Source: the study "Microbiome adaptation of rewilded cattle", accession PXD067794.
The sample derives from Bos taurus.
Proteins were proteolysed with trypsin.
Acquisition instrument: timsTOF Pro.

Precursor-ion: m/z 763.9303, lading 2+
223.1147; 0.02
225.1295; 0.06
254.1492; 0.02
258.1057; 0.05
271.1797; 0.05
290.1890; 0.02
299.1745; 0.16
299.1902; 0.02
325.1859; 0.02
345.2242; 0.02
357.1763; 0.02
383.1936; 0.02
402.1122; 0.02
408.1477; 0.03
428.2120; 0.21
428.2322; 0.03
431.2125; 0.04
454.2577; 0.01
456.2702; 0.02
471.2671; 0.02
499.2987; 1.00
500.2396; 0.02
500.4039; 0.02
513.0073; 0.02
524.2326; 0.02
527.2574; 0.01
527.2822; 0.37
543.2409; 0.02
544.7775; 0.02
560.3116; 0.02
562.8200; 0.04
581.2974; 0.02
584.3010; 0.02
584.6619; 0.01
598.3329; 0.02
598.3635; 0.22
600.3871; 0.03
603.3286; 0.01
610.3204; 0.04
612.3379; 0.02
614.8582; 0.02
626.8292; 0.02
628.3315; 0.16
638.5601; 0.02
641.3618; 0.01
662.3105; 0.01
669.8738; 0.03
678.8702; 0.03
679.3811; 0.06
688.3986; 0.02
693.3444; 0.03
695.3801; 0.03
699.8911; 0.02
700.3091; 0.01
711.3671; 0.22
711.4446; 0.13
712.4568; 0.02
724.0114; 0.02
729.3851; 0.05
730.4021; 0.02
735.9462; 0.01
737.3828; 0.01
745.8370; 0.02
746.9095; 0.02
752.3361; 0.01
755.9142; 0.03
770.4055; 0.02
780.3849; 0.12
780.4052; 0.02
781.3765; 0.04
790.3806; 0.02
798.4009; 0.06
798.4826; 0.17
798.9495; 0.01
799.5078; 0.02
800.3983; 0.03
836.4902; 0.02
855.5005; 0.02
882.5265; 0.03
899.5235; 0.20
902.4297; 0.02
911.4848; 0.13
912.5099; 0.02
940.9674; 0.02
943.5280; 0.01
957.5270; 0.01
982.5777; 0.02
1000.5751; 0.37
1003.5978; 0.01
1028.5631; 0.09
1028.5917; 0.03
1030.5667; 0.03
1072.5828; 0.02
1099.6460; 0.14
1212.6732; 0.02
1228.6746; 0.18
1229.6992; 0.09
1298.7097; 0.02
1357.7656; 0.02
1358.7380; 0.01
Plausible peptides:
#1 (cam)-IQEVTTSLVPGAVR | 90%
Mods: carbamidomethylation on the N-terminus; Elemental formula: C66H115N19O22; Calculated monoisotopic mass: 1525.8464 Da; Mass error: -0.2 ppm; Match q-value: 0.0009; Protein's organism: Bos taurus; Order not fixed by the main ion series: P10-G11, A12-R14
Ions assigned: 254.1492 -> int VPG, 258.1057 -> int QE, 271.1797 -> a2, 299.1745 -> b2, 325.1859 -> int VPGA, 345.2242 -> y3, 357.1763 -> int QEV, 428.2120 -> b3, 431.2125 -> int EVTT, 499.2987 -> y5, 527.2822 -> b4, 598.3635 -> y6, 610.3204 -> b5-H2O, 614.8582 -> y12²⁺, 628.3315 -> b5, 669.8738 -> y13-H2O²⁺, 678.8702 -> y13²⁺, 711.3671 -> b6-H2O, 711.4446 -> y7, 729.3851 -> b6, 798.4009 -> b7-H2O, 798.4826 -> y8, 899.5235 -> y9, 911.4848 -> b8-H2O, 982.5777 -> y10-H2O, 1000.5751 -> y10, 1028.5631 -> b9, 1099.6460 -> y11, 1228.6746 -> y12